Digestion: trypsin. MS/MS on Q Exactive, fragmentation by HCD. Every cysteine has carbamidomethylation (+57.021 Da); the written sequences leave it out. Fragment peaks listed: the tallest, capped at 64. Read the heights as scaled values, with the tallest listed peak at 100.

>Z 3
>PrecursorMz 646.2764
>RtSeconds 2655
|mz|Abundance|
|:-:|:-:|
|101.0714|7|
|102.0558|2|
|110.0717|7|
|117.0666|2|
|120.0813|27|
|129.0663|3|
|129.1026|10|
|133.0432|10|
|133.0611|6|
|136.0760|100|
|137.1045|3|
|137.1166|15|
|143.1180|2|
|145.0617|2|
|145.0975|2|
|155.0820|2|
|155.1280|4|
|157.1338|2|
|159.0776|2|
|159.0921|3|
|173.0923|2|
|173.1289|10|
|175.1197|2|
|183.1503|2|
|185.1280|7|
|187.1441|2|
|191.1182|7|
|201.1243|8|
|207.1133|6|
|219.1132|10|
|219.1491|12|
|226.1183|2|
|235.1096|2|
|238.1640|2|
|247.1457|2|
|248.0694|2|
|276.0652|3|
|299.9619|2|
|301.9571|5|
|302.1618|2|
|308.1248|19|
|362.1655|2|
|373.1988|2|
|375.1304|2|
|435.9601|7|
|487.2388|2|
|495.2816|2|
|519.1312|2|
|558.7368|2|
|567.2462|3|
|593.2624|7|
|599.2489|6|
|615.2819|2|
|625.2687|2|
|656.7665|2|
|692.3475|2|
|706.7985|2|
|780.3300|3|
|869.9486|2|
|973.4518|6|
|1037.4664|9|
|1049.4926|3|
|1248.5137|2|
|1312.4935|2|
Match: SGYAFVDCPDEHWAM[Oxidation]K[Label:13C(6)15N(2)]
Match probability: 0.99
PTMs: oxidation on M15 and a heavy SILAC label on K16
Theoretical neutral mass: 1935.8011 Da
Precursor mass error: +3.2 ppm
Intensity explained: 68%
Precursor neutral mass: 1935.807 Da
Peak assignments: 102.0558 [imm. E]; 110.0717 [imm. H]; 117.0666 [a2]; 120.0813 [imm. F]; 133.0432 [imm. C(cam)]; 136.0760 [imm. Y]; 137.1166 [y1-H2O]; 145.0617 [b2]; 155.1280 [y1]; 159.0921 [imm. W]; 191.1182 [internal-AF-CO]; 207.1133 [internal-YA-CO]; 219.1132 [internal-AF]; 219.1491 [internal-FV-CO]; 235.1096 [internal-YA]; 238.1640 [y2-CH4SO]; 247.1457 [internal-FV]; 248.0694 [internal-DC-CO]; 276.0652 [internal-DC]; 302.1618 [y2]; 308.1248 [b3]; 373.1988 [y3]; 495.2816 [y4-CH4SO]; 599.2489 [y9++]; 656.7665 [y10++]; 1037.4664 [y8]; 1248.5137 [y10-CH4SO]; 1312.4935 [y10]